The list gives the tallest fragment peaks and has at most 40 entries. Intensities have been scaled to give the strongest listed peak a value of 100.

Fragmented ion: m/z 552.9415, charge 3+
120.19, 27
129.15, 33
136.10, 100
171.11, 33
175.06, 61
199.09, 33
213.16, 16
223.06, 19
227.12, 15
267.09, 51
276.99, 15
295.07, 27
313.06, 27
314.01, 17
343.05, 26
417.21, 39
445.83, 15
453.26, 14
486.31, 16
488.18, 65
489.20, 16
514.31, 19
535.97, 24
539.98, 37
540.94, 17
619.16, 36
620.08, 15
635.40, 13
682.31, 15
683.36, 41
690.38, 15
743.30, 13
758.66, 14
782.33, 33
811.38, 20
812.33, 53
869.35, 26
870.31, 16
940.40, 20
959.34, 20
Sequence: VVNVSSMASYMALER
Match probability: 99%
Not ruled out: none in contention
Modified residues: none
Elemental formula: C70H117N19O23S2
Monoisotopic mass: 1655.8011 Da
Intensity explained: 49%
Protein match: carbonyl reductase (NADPH) (cbr1.3.L, A0A1L8HCP8)
Location: 135-149
Precursor neutral mass: 1655.803 Da
Order not shown by the fragments: V4-M7, L13-E14
Fragment assignments:
136.10	Y immonium
488.18	y4
175.06	y1
417.21	y3
619.16	y5
782.33	y6
171.11	a2
199.09	b2
295.07	b3-H2O
313.06	b3
869.35	y7
940.40	y8
870.31	y7 iso1
489.20	y4 iso1
620.08	y5 iso1

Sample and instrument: The specimen is from Xenopus laevis. The sample: material: egg extract; extract: biotinylated H3.3 N-terminal tail peptide pull-down, streptavidin beads. Proteolytic enzyme: trypsin. Acquisition: HCD on Orbitrap Fusion. MS2 resolution: low (0.5 m/z tolerance).